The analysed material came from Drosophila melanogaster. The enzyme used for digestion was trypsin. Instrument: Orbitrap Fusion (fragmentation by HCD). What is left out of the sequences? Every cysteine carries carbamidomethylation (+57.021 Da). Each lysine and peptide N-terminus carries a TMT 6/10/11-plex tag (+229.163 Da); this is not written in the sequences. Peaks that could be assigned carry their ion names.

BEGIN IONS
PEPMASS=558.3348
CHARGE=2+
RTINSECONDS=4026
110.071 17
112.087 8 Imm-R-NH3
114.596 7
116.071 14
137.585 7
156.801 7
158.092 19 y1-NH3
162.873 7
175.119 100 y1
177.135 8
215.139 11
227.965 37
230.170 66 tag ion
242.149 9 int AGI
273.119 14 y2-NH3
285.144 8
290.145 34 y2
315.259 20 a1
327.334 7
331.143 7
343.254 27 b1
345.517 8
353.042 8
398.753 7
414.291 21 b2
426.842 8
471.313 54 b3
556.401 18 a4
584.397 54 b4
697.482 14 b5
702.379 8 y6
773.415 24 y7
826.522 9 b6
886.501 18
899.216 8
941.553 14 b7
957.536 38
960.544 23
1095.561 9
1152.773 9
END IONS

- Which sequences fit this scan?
  LAGILEDR
P(correct): 99%

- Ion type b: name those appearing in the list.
  b1, b2, b3, b4, b5, b6 and b7.

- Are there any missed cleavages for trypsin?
  There are none.

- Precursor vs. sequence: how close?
  m/z (calc) = 558.3347; error = +0.1 ppm.